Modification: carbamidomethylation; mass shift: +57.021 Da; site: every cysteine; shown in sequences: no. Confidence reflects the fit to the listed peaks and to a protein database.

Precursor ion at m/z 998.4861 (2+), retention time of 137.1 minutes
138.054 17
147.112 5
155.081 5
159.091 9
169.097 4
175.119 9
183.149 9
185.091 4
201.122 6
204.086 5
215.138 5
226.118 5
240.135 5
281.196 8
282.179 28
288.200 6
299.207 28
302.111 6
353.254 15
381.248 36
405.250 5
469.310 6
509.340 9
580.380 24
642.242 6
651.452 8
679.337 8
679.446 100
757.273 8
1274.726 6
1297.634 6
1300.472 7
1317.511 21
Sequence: KAVPLAVPADDGWDNQNW [60%]
Precursor neutral mass: 1994.958 Da
Explained peaks:
  1317.511 y11
  299.207 b3
  509.340 b5
  580.380 b6
  679.446 b7
  302.111 y2-NH3
  1300.472 y11-NH3
  281.196 b3-H2O
  282.179 b3-NH3
  651.452 a7
  169.097 int(PA)
  381.248 int(AVPL)
  159.091 imm. W

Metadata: Species in the dataset: Macaca mulatta and Rattus norvegicus. Enzymatic digestion was performed using trypsin. The mass spectrometer used for acquisition was Q Exactive.